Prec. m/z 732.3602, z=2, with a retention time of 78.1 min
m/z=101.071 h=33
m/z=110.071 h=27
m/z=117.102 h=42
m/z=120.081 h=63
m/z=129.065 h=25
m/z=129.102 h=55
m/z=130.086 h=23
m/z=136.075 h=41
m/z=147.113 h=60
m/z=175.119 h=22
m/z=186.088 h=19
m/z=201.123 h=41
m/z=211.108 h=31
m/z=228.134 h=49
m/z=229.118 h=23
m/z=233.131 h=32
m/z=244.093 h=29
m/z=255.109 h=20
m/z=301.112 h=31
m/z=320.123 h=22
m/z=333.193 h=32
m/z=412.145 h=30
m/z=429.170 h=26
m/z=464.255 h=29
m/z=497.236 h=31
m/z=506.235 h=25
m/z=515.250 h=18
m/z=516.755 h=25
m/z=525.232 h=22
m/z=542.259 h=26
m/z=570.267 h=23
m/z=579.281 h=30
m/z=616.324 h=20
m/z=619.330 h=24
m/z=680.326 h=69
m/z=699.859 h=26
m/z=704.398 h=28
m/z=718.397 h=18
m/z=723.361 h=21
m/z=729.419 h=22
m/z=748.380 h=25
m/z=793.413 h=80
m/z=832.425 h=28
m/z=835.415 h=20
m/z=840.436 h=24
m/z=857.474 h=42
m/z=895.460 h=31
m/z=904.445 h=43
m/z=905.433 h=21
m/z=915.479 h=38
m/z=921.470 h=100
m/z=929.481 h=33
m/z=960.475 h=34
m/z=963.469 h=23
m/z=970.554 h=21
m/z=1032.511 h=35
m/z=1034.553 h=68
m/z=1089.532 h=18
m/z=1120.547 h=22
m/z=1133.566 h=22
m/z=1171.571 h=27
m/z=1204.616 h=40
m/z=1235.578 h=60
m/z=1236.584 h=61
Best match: GAGNEIQLTDGM[Oxidation]LK via the M+1 peak
Est. probability: 0.65
Also possible: GAGN[Deamidated]EIQLTDGM[Oxidation]LK (prob. 0.25)
Assignments (best match): 921.470: y8, 793.413: y7, 680.326: y6, 1034.553: y9, 147.113: y1, 129.102: y1-H2O, 904.445: y8-NH3, 857.474: y8-CH4SO, 101.071: a2, 301.112: internal GNE, 579.281: y5, 412.145: b5-NH3, 464.255: y4, 429.170: b5, 699.859: precursor-CH4SO++, 542.259: b6, 129.065: b2, 130.086: y1-NH3, 525.232: b6-NH3, 970.554: y9-CH4SO, 723.361: precursor-NH3++, 186.088: b3

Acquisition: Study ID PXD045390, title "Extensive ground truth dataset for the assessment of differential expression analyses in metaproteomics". The enzyme used for digestion was trypsin. Acquisition details: instrument Orbitrap Exploris 480, fragmentation HCD.